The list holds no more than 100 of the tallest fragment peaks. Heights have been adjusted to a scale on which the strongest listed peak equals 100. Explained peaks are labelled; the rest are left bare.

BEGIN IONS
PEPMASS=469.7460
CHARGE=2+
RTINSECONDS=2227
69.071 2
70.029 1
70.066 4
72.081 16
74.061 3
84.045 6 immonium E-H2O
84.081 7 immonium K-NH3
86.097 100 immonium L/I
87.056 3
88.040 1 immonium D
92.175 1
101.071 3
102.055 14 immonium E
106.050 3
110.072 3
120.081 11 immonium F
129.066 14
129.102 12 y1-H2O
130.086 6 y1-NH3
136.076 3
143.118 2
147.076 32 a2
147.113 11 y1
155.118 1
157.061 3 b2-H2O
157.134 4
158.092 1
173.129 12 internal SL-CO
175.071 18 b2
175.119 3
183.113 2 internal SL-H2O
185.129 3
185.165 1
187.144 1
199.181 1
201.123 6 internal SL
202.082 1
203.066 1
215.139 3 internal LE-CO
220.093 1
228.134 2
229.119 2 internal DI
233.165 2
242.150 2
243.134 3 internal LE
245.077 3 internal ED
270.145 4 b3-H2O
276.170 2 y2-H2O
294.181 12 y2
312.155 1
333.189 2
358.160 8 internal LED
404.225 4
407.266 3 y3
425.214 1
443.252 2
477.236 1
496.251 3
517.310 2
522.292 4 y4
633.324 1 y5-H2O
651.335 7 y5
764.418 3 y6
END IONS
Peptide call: SSLEDIFK (0.99)
Modifications: none
Explained intensity: 75%
Cleavages seen: 6 of 7
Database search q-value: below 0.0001
From protein: Uncharacterized protein (VSAL_p320_22, B6ET64)
Position in protein: 220-227
Protein's organism: Aliivibrio salmonicida
Stretches of unproven order: none

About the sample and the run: Taxonomy: Aliivibrio salmonicida LFI1238. Recorded for this sample: strain: LFI1238; medium: minimal medium with 1% beta-chitin as sole carbon source; time: mid-exponential phase. Proteolysis was carried out with trypsin. For these measurements the instrument was Q Exactive and fragmentation was done by HCD.